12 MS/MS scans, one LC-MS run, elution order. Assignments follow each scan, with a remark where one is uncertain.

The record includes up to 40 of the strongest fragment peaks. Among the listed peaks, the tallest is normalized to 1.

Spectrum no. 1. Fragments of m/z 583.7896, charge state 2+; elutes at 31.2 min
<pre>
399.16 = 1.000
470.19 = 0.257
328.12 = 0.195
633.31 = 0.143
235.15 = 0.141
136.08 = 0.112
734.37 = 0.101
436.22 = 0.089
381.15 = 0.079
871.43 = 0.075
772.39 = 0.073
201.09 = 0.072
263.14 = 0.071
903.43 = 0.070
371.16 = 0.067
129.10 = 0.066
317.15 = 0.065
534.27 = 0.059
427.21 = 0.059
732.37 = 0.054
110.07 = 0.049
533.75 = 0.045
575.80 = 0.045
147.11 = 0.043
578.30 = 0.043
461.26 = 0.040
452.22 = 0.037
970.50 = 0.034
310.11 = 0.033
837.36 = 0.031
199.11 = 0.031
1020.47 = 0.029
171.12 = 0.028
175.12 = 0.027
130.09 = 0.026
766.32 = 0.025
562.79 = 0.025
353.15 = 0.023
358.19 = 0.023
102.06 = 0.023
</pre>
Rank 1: VYMGHGVSGMK picked at isotope +1
Confidence in the match: 99%
Alternative assignments: none found
Intensity explained: 23% | Cleavages seen: 6 of 10
Fragment annotation:
<pre>
399.16 = 1.000 [unknown]
470.19 = 0.257 [unknown]
328.12 = 0.195 [unknown]
633.31 = 0.143 [unknown]
235.15 = 0.141 [a_2]
136.08 = 0.112 [Y immonium]
734.37 = 0.101 [unknown]
436.22 = 0.089 [unknown]
381.15 = 0.079 [unknown]
871.43 = 0.075 [unknown]
772.39 = 0.073 [y_8]
201.09 = 0.072 [unknown]
263.14 = 0.071 [b_2]
903.43 = 0.070 [y_9]
371.16 = 0.067 [unknown]
129.10 = 0.066 [y_1-H2O]
317.15 = 0.065 [unknown]
534.27 = 0.059 [unknown]
427.21 = 0.059 [unknown]
732.37 = 0.054 [unknown]
110.07 = 0.049 [H immonium]
533.75 = 0.045 [y_10++]
575.80 = 0.045 [unknown]
147.11 = 0.043 [y_1]
578.30 = 0.043 [y_6]
461.26 = 0.040 [unknown]
452.22 = 0.037 [y_9++]
970.50 = 0.034 [unknown]
310.11 = 0.033 [unknown]
837.36 = 0.031 [unknown]
199.11 = 0.031 [unknown]
1020.47 = 0.029 [unknown]
171.12 = 0.028 [unknown]
175.12 = 0.027 [unknown]
130.09 = 0.026 [y_1-NH3]
766.32 = 0.025 [unknown]
562.79 = 0.025 [unknown]
353.15 = 0.023 [unknown]
358.19 = 0.023 [y_7++]
102.06 = 0.023 [unknown]
</pre>

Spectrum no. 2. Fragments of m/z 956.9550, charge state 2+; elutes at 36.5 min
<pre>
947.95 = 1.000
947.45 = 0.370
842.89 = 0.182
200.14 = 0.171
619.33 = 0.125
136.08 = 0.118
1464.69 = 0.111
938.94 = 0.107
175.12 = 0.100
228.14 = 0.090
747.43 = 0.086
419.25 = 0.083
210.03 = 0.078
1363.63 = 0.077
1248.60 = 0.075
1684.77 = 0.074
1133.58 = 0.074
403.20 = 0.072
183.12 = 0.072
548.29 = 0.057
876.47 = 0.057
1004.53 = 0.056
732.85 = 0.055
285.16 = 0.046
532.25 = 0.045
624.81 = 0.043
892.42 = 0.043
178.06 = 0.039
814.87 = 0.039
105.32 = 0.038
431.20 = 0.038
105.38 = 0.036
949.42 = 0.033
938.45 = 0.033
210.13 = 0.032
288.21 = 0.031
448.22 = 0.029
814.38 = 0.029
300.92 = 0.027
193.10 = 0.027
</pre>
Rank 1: QVGYTDDEQEKAEMIR picked at isotope +1
Confidence in the match: 99%
Alternative assignments: none found
Intensity explained: 85% | Cleavages seen: 15 of 15
Fragment annotation:
<pre>
947.95 = 1.000 [prec-NH3++]
947.45 = 0.370 [prec-H2O++]
842.89 = 0.182 [y_14++]
200.14 = 0.171 [a_2]
619.33 = 0.125 [y_5]
136.08 = 0.118 [Y immonium]
1464.69 = 0.111 [y_12]
938.94 = 0.107 [unknown]
175.12 = 0.100 [y_1]
228.14 = 0.090 [b_2]
747.43 = 0.086 [y_6]
419.25 = 0.083 [y_3]
210.03 = 0.078 [unknown]
1363.63 = 0.077 [y_11]
1248.60 = 0.075 [y_10]
1684.77 = 0.074 [y_14]
1133.58 = 0.074 [y_9]
403.20 = 0.072 [unknown]
183.12 = 0.072 [unknown]
548.29 = 0.057 [y_4]
876.47 = 0.057 [y_7]
1004.53 = 0.056 [y_8]
732.85 = 0.055 [y_12++]
285.16 = 0.046 [b_3]
532.25 = 0.045 [b_5-NH3]
624.81 = 0.043 [y_10++]
892.42 = 0.043 [y_15++]
178.06 = 0.039 [unknown]
814.87 = 0.039 [unknown]
105.32 = 0.038 [unknown]
431.20 = 0.038 [b_4-NH3]
105.38 = 0.036 [unknown]
949.42 = 0.033 [unknown]
938.45 = 0.033 [unknown]
210.13 = 0.032 [b_2-H2O]
288.21 = 0.031 [y_2]
448.22 = 0.029 [b_4]
814.38 = 0.029 [y_13++]
300.92 = 0.027 [unknown]
193.10 = 0.027 [unknown]
</pre>

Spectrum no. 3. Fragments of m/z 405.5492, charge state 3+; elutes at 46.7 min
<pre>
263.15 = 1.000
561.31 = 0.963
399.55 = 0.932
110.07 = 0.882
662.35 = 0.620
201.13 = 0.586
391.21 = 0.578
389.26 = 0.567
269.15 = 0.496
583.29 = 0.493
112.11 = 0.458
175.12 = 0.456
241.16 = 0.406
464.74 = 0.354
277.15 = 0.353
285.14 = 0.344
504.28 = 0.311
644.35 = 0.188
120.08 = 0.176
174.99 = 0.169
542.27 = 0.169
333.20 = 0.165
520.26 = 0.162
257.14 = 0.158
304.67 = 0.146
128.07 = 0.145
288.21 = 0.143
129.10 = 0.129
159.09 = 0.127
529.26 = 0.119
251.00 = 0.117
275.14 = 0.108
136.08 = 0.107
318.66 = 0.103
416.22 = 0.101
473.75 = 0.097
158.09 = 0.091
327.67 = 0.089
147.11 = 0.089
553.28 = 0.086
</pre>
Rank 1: [Delta:H(2)C(2)]-IEFHTGDTLR
Confidence in the match: 90%
Alternative assignments: none found
Intensity explained: 71% | Cleavages seen: 8 of 9
Fragment annotation:
<pre>
263.15 = 1.000 [unknown]
561.31 = 0.963 [y_5]
399.55 = 0.932 [prec-H2O+++]
110.07 = 0.882 [H immonium]
662.35 = 0.620 [y_6]
201.13 = 0.586 [unknown]
391.21 = 0.578 [y_7-H2O++]
389.26 = 0.567 [y_3]
269.15 = 0.496 [b_2]
583.29 = 0.493 [unknown]
112.11 = 0.458 [a_1]
175.12 = 0.456 [y_1]
241.16 = 0.406 [a_2]
464.74 = 0.354 [y_8-H2O++]
277.15 = 0.353 [b_4++]
285.14 = 0.344 [int. FH]
504.28 = 0.311 [y_4]
644.35 = 0.188 [y_6-H2O]
120.08 = 0.176 [F immonium]
174.99 = 0.169 [unknown]
542.27 = 0.169 [unknown]
333.20 = 0.165 [unknown]
520.26 = 0.162 [unknown]
257.14 = 0.158 [int. FH-CO]
304.67 = 0.146 [unknown]
128.07 = 0.145 [unknown]
288.21 = 0.143 [y_2]
129.10 = 0.129 [unknown]
159.09 = 0.127 [unknown]
529.26 = 0.119 [y_9-H2O++]
251.00 = 0.117 [unknown]
275.14 = 0.108 [unknown]
136.08 = 0.107 [unknown]
318.66 = 0.103 [b_5-H2O++]
416.22 = 0.101 [b_3]
473.75 = 0.097 [y_8++]
158.09 = 0.091 [y_1-NH3]
327.67 = 0.089 [b_5++]
147.11 = 0.089 [unknown]
553.28 = 0.086 [b_4]
</pre>

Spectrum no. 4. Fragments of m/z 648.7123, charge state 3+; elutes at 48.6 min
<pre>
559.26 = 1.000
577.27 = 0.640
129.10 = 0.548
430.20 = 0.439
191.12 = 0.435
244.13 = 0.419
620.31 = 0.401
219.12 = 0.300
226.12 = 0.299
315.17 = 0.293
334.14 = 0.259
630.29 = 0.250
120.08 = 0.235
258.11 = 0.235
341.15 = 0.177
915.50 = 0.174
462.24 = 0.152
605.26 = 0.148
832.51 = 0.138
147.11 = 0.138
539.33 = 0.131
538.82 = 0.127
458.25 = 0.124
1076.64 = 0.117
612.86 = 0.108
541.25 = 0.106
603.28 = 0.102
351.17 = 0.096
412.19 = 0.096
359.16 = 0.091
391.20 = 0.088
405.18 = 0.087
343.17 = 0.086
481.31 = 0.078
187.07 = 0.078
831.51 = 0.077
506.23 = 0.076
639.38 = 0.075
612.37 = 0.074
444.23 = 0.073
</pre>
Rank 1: IGKPYVTIGVPSGVTAVER picked at isotope +1
Confidence in the match: 30%
Alternative assignments: none found
Fragment annotation:
<pre>
559.26 = 1.000 [unknown]
577.27 = 0.640 [unknown]
129.10 = 0.548 [unknown]
430.20 = 0.439 [unknown]
191.12 = 0.435 [unknown]
244.13 = 0.419 [unknown]
620.31 = 0.401 [unknown]
219.12 = 0.300 [unknown]
226.12 = 0.299 [unknown]
315.17 = 0.293 [unknown]
334.14 = 0.259 [unknown]
630.29 = 0.250 [unknown]
120.08 = 0.235 [unknown]
258.11 = 0.235 [unknown]
341.15 = 0.177 [unknown]
915.50 = 0.174 [y_9]
462.24 = 0.152 [unknown]
605.26 = 0.148 [unknown]
832.51 = 0.138 [unknown]
147.11 = 0.138 [unknown]
539.33 = 0.131 [unknown]
538.82 = 0.127 [unknown]
458.25 = 0.124 [y_9++]
1076.64 = 0.117 [unknown]
612.86 = 0.108 [unknown]
541.25 = 0.106 [unknown]
603.28 = 0.102 [unknown]
351.17 = 0.096 [unknown]
412.19 = 0.096 [unknown]
359.16 = 0.091 [unknown]
391.20 = 0.088 [unknown]
405.18 = 0.087 [unknown]
343.17 = 0.086 [unknown]
481.31 = 0.078 [unknown]
187.07 = 0.078 [unknown]
831.51 = 0.077 [unknown]
506.23 = 0.076 [unknown]
639.38 = 0.075 [unknown]
612.37 = 0.074 [unknown]
444.23 = 0.073 [unknown]
</pre>

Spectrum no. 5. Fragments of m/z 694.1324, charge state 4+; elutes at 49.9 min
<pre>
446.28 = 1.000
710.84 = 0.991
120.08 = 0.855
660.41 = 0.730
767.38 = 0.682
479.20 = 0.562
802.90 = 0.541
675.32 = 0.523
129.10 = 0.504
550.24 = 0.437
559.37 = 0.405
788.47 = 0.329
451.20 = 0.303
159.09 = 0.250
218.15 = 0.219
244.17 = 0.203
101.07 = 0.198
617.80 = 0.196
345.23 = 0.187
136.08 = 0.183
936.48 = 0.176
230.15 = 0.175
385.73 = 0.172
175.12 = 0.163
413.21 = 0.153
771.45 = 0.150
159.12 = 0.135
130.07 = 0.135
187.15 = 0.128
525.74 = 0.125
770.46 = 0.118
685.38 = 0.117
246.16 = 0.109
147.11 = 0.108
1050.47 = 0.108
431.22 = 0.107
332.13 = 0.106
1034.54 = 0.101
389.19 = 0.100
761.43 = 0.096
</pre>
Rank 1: ESLTKPIDGNKPYQWGGLQTITVAR picked at isotope +1
Confidence in the match: 90%
Alternative assignments: none found
Intensity explained: 38% | Cleavages seen: 9 of 24
Fragment annotation:
<pre>
446.28 = 1.000 [y_4]
710.84 = 0.991 [unknown]
120.08 = 0.855 [unknown]
660.41 = 0.730 [y_6]
767.38 = 0.682 [unknown]
479.20 = 0.562 [unknown]
802.90 = 0.541 [unknown]
675.32 = 0.523 [unknown]
129.10 = 0.504 [unknown]
550.24 = 0.437 [unknown]
559.37 = 0.405 [y_5]
788.47 = 0.329 [y_7]
451.20 = 0.303 [unknown]
159.09 = 0.250 [W immonium]
218.15 = 0.219 [unknown]
244.17 = 0.203 [unknown]
101.07 = 0.198 [Q immonium]
617.80 = 0.196 [unknown]
345.23 = 0.187 [y_3]
136.08 = 0.183 [Y immonium]
936.48 = 0.176 [b_17++]
230.15 = 0.175 [unknown]
385.73 = 0.172 [y_7-H2O++]
175.12 = 0.163 [y_1]
413.21 = 0.153 [b_4-H2O]
771.45 = 0.150 [y_7-NH3]
159.12 = 0.135 [unknown]
130.07 = 0.135 [unknown]
187.15 = 0.128 [unknown]
525.74 = 0.125 [unknown]
770.46 = 0.118 [y_7-H2O]
685.38 = 0.117 [unknown]
246.16 = 0.109 [y_2]
147.11 = 0.108 [unknown]
1050.47 = 0.108 [unknown]
431.22 = 0.107 [b_4]
332.13 = 0.106 [unknown]
1034.54 = 0.101 [unknown]
389.19 = 0.100 [int. PYQ]
761.43 = 0.096 [unknown]
</pre>

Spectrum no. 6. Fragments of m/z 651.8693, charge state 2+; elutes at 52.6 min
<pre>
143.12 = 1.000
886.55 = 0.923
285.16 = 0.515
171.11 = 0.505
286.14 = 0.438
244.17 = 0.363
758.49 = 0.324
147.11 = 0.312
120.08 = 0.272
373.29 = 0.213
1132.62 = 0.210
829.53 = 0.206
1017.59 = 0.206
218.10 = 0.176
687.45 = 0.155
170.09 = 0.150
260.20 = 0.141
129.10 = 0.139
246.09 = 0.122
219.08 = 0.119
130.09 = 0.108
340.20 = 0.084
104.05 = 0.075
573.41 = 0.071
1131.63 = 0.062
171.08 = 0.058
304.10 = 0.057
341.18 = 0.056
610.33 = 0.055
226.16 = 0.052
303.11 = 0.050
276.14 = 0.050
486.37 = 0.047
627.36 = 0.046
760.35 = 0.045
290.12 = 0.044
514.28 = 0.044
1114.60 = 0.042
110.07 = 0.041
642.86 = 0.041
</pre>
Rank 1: GIN[Deamidated]MGAANSILIK
Confidence in the match: 80%
Alternative assignments: GINMGAANSILIK picked at isotope +1 (20%)
Fragment annotation for the leading candidate:
<pre>
143.12 = 1.000 [a_2]
886.55 = 0.923 [y_9]
285.16 = 0.515 [unknown]
171.11 = 0.505 [b_2]
286.14 = 0.438 [b_3]
244.17 = 0.363 [unknown]
758.49 = 0.324 [y_7]
147.11 = 0.312 [y_1]
120.08 = 0.272 [unknown]
373.29 = 0.213 [y_3]
1132.62 = 0.210 [y_11]
829.53 = 0.206 [y_8]
1017.59 = 0.206 [y_10]
218.10 = 0.176 [unknown]
687.45 = 0.155 [y_6]
170.09 = 0.150 [unknown]
260.20 = 0.141 [y_2]
129.10 = 0.139 [y_1-H2O]
246.09 = 0.122 [unknown]
219.08 = 0.119 [unknown]
130.09 = 0.108 [y_1-NH3]
340.20 = 0.084 [unknown]
104.05 = 0.075 [M immonium]
573.41 = 0.071 [y_5]
1131.63 = 0.062 [unknown]
171.08 = 0.058 [unknown]
304.10 = 0.057 [int. N[Deamidated]MG]
341.18 = 0.056 [unknown]
610.33 = 0.055 [unknown]
226.16 = 0.052 [unknown]
303.11 = 0.050 [unknown]
276.14 = 0.050 [unknown]
486.37 = 0.047 [y_4]
627.36 = 0.046 [unknown]
760.35 = 0.045 [unknown]
290.12 = 0.044 [unknown]
514.28 = 0.044 [unknown]
1114.60 = 0.042 [y_11-H2O]
110.07 = 0.041 [unknown]
642.86 = 0.041 [prec-H2O++]
</pre>

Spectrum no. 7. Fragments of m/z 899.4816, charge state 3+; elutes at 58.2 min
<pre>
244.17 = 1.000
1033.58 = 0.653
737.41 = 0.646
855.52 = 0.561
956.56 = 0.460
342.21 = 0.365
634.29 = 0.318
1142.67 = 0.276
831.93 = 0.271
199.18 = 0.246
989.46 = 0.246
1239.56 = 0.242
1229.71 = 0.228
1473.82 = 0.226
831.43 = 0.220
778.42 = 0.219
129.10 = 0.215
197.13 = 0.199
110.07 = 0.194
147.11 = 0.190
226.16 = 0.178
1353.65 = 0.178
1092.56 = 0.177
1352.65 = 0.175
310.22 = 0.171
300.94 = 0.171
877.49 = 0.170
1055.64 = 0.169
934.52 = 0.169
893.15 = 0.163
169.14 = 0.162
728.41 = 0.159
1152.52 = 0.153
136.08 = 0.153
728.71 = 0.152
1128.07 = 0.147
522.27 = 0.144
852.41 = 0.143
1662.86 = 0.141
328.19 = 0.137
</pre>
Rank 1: IIDVAHEVGVPVILSYHDFNMTPK picked at isotope +2
Confidence in the match: 99%
Alternative assignments: none found
Intensity explained: 63% | Cleavages seen: 13 of 23
Fragment annotation:
<pre>
244.17 = 1.000 [y_2]
1033.58 = 0.653 [b_10]
737.41 = 0.646 [unknown]
855.52 = 0.561 [unknown]
956.56 = 0.460 [unknown]
342.21 = 0.365 [b_3]
634.29 = 0.318 [unknown]
1142.67 = 0.276 [unknown]
831.93 = 0.271 [y_14++ M+1]
199.18 = 0.246 [a_2]
989.46 = 0.246 [y_8]
1239.56 = 0.242 [y_10]
1229.71 = 0.228 [b_12]
1473.82 = 0.226 [unknown]
831.43 = 0.220 [y_14++]
778.42 = 0.219 [b_7]
129.10 = 0.215 [y_1-H2O]
197.13 = 0.199 [int. VP]
110.07 = 0.194 [H immonium]
147.11 = 0.190 [y_1]
226.16 = 0.178 [y_2-H2O]
1353.65 = 0.178 [y_11 M+1]
1092.56 = 0.177 [unknown]
1352.65 = 0.175 [y_11]
310.22 = 0.171 [int. PVI]
300.94 = 0.171 [unknown]
877.49 = 0.170 [b_8]
1055.64 = 0.169 [unknown]
934.52 = 0.169 [b_9]
893.15 = 0.163 [prec-NH3+++]
169.14 = 0.162 [int. VP-CO]
728.41 = 0.159 [unknown]
1152.52 = 0.153 [y_9]
136.08 = 0.153 [Y immonium]
728.71 = 0.152 [unknown]
1128.07 = 0.147 [unknown]
522.27 = 0.144 [unknown]
852.41 = 0.143 [y_7]
1662.86 = 0.141 [unknown]
328.19 = 0.137 [y_3-NH3]
</pre>

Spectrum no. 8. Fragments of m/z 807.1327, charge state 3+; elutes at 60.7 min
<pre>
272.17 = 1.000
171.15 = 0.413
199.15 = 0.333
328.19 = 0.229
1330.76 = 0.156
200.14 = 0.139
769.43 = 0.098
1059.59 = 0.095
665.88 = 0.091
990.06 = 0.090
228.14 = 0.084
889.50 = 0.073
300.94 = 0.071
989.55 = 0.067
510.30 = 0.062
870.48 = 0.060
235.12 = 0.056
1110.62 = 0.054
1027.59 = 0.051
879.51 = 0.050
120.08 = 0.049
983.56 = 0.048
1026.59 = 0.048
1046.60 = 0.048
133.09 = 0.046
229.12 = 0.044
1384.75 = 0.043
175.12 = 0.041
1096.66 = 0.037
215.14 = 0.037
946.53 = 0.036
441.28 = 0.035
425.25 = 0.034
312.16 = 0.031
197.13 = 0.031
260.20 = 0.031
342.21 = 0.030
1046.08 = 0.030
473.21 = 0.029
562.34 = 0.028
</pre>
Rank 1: VVELSIYNGIPHLLTPVVSDPR picked at isotope +1
Confidence in the match: 90%
Alternative assignments: none found
Intensity explained: 76% | Cleavages seen: 10 of 21
Fragment annotation:
<pre>
272.17 = 1.000 [y_2]
171.15 = 0.413 [a_2]
199.15 = 0.333 [b_2]
328.19 = 0.229 [b_3]
1330.76 = 0.156 [y_12]
200.14 = 0.139 [unknown]
769.43 = 0.098 [y_7]
1059.59 = 0.095 [unknown]
665.88 = 0.091 [y_12++]
990.06 = 0.090 [y_18++ M+1]
228.14 = 0.084 [unknown]
889.50 = 0.073 [y_16++]
300.94 = 0.071 [unknown]
989.55 = 0.067 [y_18++]
510.30 = 0.062 [b_5-H2O]
870.48 = 0.060 [y_8]
235.12 = 0.056 [int. PH]
1110.62 = 0.054 [y_20++]
1027.59 = 0.051 [unknown]
879.51 = 0.050 [unknown]
120.08 = 0.049 [unknown]
983.56 = 0.048 [y_9]
1026.59 = 0.048 [unknown]
1046.60 = 0.048 [unknown]
133.09 = 0.046 [unknown]
229.12 = 0.044 [int. VE]
1384.75 = 0.043 [unknown]
175.12 = 0.041 [y_1]
1096.66 = 0.037 [unknown]
215.14 = 0.037 [int. LT]
946.53 = 0.036 [unknown]
441.28 = 0.035 [b_4]
425.25 = 0.034 [unknown]
312.16 = 0.031 [unknown]
197.13 = 0.031 [int. PV]
260.20 = 0.031 [unknown]
342.21 = 0.030 [int. VEL]
1046.08 = 0.030 [unknown]
473.21 = 0.029 [unknown]
562.34 = 0.028 [int. PHLLT]
</pre>

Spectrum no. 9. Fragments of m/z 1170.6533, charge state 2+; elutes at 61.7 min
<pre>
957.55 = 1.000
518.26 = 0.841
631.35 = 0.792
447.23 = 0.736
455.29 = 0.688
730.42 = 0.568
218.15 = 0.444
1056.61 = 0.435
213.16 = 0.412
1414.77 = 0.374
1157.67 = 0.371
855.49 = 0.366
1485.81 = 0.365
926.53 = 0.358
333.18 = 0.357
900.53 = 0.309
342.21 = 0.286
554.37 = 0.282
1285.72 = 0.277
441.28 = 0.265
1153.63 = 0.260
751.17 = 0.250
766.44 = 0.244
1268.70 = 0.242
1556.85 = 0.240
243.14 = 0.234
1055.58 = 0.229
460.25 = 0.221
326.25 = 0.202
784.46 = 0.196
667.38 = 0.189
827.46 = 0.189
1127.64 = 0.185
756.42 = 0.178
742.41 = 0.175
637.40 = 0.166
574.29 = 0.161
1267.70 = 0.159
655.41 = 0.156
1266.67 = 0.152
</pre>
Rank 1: VIIEVTEAAEQTVGGIVLANN[Deamidated]AK
Confidence in the match: 98%
Alternative assignments: none found
Intensity explained: 84% | Cleavages seen: 19 of 22
Fragment annotation:
<pre>
957.55 = 1.000 [y_10]
518.26 = 0.841 [y_5]
631.35 = 0.792 [y_6]
447.23 = 0.736 [y_4]
455.29 = 0.688 [b_4]
730.42 = 0.568 [y_7]
218.15 = 0.444 [y_2]
1056.61 = 0.435 [y_11]
213.16 = 0.412 [b_2]
1414.77 = 0.374 [y_14]
1157.67 = 0.371 [y_12]
855.49 = 0.366 [b_8]
1485.81 = 0.365 [y_15]
926.53 = 0.358 [b_9]
333.18 = 0.357 [y_3]
900.53 = 0.309 [y_9]
342.21 = 0.286 [int. IEV]
554.37 = 0.282 [b_5]
1285.72 = 0.277 [y_13]
441.28 = 0.265 [unknown]
1153.63 = 0.260 [unknown]
751.17 = 0.250 [unknown]
766.44 = 0.244 [b_7-H2O]
1268.70 = 0.242 [y_13-NH3]
1556.85 = 0.240 [y_16]
243.14 = 0.234 [int. IE]
1055.58 = 0.229 [b_10]
460.25 = 0.221 [unknown]
326.25 = 0.202 [b_3]
784.46 = 0.196 [b_7]
667.38 = 0.189 [unknown]
827.46 = 0.189 [unknown]
1127.64 = 0.185 [unknown]
756.42 = 0.178 [unknown]
742.41 = 0.175 [unknown]
637.40 = 0.166 [b_6-H2O]
574.29 = 0.161 [unknown]
1267.70 = 0.159 [unknown]
655.41 = 0.156 [b_6]
1266.67 = 0.152 [b_12-H2O]
</pre>

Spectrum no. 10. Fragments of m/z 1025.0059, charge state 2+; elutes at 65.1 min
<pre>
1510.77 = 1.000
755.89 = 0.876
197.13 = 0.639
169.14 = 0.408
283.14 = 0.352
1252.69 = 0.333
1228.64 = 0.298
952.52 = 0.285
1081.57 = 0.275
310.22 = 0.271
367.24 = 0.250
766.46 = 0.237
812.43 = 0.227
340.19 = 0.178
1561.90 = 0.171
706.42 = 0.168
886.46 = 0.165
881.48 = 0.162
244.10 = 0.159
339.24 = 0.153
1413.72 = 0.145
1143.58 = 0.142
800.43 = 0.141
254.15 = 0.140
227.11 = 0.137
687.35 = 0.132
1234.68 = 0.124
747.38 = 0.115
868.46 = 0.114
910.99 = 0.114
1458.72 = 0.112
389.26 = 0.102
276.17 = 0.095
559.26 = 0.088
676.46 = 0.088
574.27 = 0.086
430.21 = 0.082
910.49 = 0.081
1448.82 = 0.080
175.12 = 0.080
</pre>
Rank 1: DAGLSFSDIDEVILN[Ammonia-loss]GGSTR
Confidence in the match: 35%
Alternative assignments: none found
Fragment annotation:
<pre>
1510.77 = 1.000 [unknown]
755.89 = 0.876 [unknown]
197.13 = 0.639 [unknown]
169.14 = 0.408 [unknown]
283.14 = 0.352 [unknown]
1252.69 = 0.333 [unknown]
1228.64 = 0.298 [unknown]
952.52 = 0.285 [unknown]
1081.57 = 0.275 [unknown]
310.22 = 0.271 [unknown]
367.24 = 0.250 [unknown]
766.46 = 0.237 [unknown]
812.43 = 0.227 [unknown]
340.19 = 0.178 [unknown]
1561.90 = 0.171 [unknown]
706.42 = 0.168 [unknown]
886.46 = 0.165 [unknown]
881.48 = 0.162 [unknown]
244.10 = 0.159 [b_3]
339.24 = 0.153 [unknown]
1413.72 = 0.145 [unknown]
1143.58 = 0.142 [y_11]
800.43 = 0.141 [y_8]
254.15 = 0.140 [unknown]
227.11 = 0.137 [unknown]
687.35 = 0.132 [y_7]
1234.68 = 0.124 [unknown]
747.38 = 0.115 [unknown]
868.46 = 0.114 [unknown]
910.99 = 0.114 [unknown]
1458.72 = 0.112 [y_14]
389.26 = 0.102 [unknown]
276.17 = 0.095 [y_2]
559.26 = 0.088 [unknown]
676.46 = 0.088 [unknown]
574.27 = 0.086 [y_6]
430.21 = 0.082 [unknown]
910.49 = 0.081 [unknown]
1448.82 = 0.080 [unknown]
175.12 = 0.080 [y_1]
</pre>

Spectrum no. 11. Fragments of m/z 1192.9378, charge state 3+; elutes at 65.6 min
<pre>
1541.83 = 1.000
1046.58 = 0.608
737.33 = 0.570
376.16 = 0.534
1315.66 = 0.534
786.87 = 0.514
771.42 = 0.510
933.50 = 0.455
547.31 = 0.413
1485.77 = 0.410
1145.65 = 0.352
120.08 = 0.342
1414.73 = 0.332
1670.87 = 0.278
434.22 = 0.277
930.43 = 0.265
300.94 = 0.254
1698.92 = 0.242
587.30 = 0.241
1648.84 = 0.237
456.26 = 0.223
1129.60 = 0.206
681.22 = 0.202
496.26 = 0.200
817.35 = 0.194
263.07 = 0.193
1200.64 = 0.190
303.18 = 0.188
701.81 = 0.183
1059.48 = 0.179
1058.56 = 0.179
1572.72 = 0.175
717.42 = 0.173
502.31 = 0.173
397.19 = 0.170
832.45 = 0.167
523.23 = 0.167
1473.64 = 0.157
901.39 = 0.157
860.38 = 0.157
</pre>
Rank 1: QDGSQTAEIELDDAVFAVEP[Oxidation]NNAVITDAVLMQR picked at isotope +1
Confidence in the match: 45%
Alternative assignments: none found
Fragment annotation:
<pre>
1541.83 = 1.000 [unknown]
1046.58 = 0.608 [y_9]
737.33 = 0.570 [unknown]
376.16 = 0.534 [unknown]
1315.66 = 0.534 [unknown]
786.87 = 0.514 [unknown]
771.42 = 0.510 [unknown]
933.50 = 0.455 [y_8]
547.31 = 0.413 [y_4]
1485.77 = 0.410 [unknown]
1145.65 = 0.352 [y_10]
120.08 = 0.342 [F immonium]
1414.73 = 0.332 [unknown]
1670.87 = 0.278 [unknown]
434.22 = 0.277 [y_3]
930.43 = 0.265 [b_9]
300.94 = 0.254 [unknown]
1698.92 = 0.242 [unknown]
587.30 = 0.241 [unknown]
1648.84 = 0.237 [unknown]
456.26 = 0.223 [unknown]
1129.60 = 0.206 [unknown]
681.22 = 0.202 [unknown]
496.26 = 0.200 [unknown]
817.35 = 0.194 [b_8]
263.07 = 0.193 [unknown]
1200.64 = 0.190 [unknown]
303.18 = 0.188 [y_2]
701.81 = 0.183 [unknown]
1059.48 = 0.179 [b_10]
1058.56 = 0.179 [unknown]
1572.72 = 0.175 [b_15]
717.42 = 0.173 [unknown]
502.31 = 0.173 [unknown]
397.19 = 0.170 [unknown]
832.45 = 0.167 [y_7]
523.23 = 0.167 [unknown]
1473.64 = 0.157 [b_14]
901.39 = 0.157 [unknown]
860.38 = 0.157 [unknown]
</pre>

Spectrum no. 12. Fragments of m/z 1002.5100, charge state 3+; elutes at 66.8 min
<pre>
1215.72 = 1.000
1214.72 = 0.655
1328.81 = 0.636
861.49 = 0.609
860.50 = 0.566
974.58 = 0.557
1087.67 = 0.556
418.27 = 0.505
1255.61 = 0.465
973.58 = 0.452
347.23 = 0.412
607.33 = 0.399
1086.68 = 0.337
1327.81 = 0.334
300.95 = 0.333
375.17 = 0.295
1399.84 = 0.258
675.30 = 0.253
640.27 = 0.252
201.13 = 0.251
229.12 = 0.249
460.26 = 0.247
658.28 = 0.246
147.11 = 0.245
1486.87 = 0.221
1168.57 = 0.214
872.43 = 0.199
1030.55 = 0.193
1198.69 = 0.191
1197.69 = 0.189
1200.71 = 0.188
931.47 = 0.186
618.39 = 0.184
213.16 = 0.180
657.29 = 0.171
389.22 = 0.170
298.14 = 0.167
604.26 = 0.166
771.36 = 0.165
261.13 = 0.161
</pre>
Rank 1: LVADM[Oxidation]SSNILAEPYNISDFDAIFAGGQK picked at isotope +3
Confidence in the match: 45%
Alternative assignments: LVADMSSNILAEP[Oxidation]YNISDFDAIFAGGQK picked at isotope +3 (30%); LVADM[Oxidation]SSNILAEPYN[Deamidated]ISDFDAIFAGGQK picked at isotope +2 (10%)
Fragment annotation for the leading candidate:
<pre>
1215.72 = 1.000 [unknown]
1214.72 = 0.655 [unknown]
1328.81 = 0.636 [unknown]
861.49 = 0.609 [unknown]
860.50 = 0.566 [unknown]
974.58 = 0.557 [unknown]
1087.67 = 0.556 [unknown]
418.27 = 0.505 [unknown]
1255.61 = 0.465 [y_12]
973.58 = 0.452 [unknown]
347.23 = 0.412 [unknown]
607.33 = 0.399 [y_6]
1086.68 = 0.337 [unknown]
1327.81 = 0.334 [unknown]
300.95 = 0.333 [unknown]
375.17 = 0.295 [unknown]
1399.84 = 0.258 [unknown]
675.30 = 0.253 [unknown]
640.27 = 0.252 [unknown]
201.13 = 0.251 [unknown]
229.12 = 0.249 [unknown]
460.26 = 0.247 [y_5]
658.28 = 0.246 [unknown]
147.11 = 0.245 [y_1]
1486.87 = 0.221 [unknown]
1168.57 = 0.214 [y_11]
872.43 = 0.199 [unknown]
1030.55 = 0.193 [unknown]
1198.69 = 0.191 [unknown]
1197.69 = 0.189 [unknown]
1200.71 = 0.188 [unknown]
931.47 = 0.186 [unknown]
618.39 = 0.184 [unknown]
213.16 = 0.180 [b_2]
657.29 = 0.171 [unknown]
389.22 = 0.170 [y_4]
298.14 = 0.167 [unknown]
604.26 = 0.166 [unknown]
771.36 = 0.165 [unknown]
261.13 = 0.161 [unknown]
</pre>

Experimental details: Sample conditions: material: bacterial cells; medium: meat simulation medium; time: exponential growth phase. Proteins were subjected to digestion with trypsin. MS/MS on Q Exactive HF-X, fragmentation by HCD.